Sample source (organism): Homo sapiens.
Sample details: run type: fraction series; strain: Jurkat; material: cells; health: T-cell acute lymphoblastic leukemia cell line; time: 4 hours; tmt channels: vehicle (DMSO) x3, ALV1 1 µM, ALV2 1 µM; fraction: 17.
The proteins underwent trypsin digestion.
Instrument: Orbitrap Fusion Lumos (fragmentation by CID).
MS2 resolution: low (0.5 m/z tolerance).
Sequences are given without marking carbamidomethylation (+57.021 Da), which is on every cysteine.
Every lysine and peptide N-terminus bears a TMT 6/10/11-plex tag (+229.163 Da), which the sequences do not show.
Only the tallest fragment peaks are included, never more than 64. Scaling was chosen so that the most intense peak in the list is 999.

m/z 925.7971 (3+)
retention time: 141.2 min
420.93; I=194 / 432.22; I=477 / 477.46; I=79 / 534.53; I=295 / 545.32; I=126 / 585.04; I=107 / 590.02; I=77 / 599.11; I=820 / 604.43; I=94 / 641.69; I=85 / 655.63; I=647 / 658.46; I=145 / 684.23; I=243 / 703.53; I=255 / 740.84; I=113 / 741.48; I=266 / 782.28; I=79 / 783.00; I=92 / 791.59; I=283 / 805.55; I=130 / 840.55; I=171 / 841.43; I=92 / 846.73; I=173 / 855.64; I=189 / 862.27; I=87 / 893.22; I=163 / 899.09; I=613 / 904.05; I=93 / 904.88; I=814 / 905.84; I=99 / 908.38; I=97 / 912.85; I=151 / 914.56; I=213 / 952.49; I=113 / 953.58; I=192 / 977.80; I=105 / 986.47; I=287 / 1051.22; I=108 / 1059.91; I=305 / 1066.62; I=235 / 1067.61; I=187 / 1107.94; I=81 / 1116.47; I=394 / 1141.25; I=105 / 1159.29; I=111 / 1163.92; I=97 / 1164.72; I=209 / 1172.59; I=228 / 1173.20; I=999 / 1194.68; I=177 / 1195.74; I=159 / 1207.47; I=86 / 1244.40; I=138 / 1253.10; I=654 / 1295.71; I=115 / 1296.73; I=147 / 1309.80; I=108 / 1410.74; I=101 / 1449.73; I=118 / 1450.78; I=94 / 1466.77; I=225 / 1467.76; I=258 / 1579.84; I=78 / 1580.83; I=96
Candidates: {"DTGTVHLNELGNTQNFM(ox)LLCPR": "very strong"}
Modified residues: oxidation on M17
Mass error: +0.4 ppm
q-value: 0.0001
Protein match: Pre-rRNA-processing protein TSR1 homolog (TSR1, Q2NL82)
Residues: 107-128
Residues the ladder does not order: D1-T4, P21-R22
Marked peaks:
420.93; I=194 b6 2+ / 432.22; I=477 y3 / 477.46; I=79 b7 2+ / 534.53; I=295 b8 2+ / 545.32; I=126 y4 / 585.04; I=107 ? / 590.02; I=77 b9-H2O 2+ / 599.11; I=820 b9 2+ / 604.43; I=94 b4 / 641.69; I=85 ? / 655.63; I=647 b10 2+ / 658.46; I=145 y5 / 684.23; I=243 b11 2+ / 703.53; I=255 b5 / 740.84; I=113 b12 2+ / 741.48; I=266 ? / 782.28; I=79 ? / 783.00; I=92 ? / 791.59; I=283 b13 2+ / 805.55; I=130 y6 / 840.55; I=171 b6 / 841.43; I=92 b6 13C / 846.73; I=173 ? / 855.64; I=189 b14 2+ / 862.27; I=87 ? / 893.22; I=163 ? / 899.09; I=613 ? / 904.05; I=93 ? / 904.88; I=814 ? / 905.84; I=99 ? / 908.38; I=97 ? / 912.85; I=151 b15 2+ / 914.56; I=213 ? / 952.49; I=113 y7 / 953.58; I=192 b7 / 977.80; I=105 ? / 986.47; I=287 ? / 1051.22; I=108 ? / 1059.91; I=305 b17 2+ / 1066.62; I=235 y8 / 1067.61; I=187 ? / 1107.94; I=81 ? / 1116.47; I=394 b18 2+ / 1141.25; I=105 ? / 1159.29; I=111 ? / 1163.92; I=97 ? / 1164.72; I=209 ? / 1172.59; I=228 b19 2+ / 1173.20; I=999 ? / 1194.68; I=177 y9 / 1195.74; I=159 y9 13C / 1207.47; I=86 ? / 1244.40; I=138 ? / 1253.10; I=654 b20 2+ / 1295.71; I=115 y10 / 1296.73; I=147 ? / 1309.80; I=108 b10 / 1410.74; I=101 ? / 1449.73; I=118 y12-NH3 / 1450.78; I=94 y12-NH3 13C / 1466.77; I=225 y12 / 1467.76; I=258 y12 13C / 1579.84; I=78 y13 / 1580.83; I=96 ?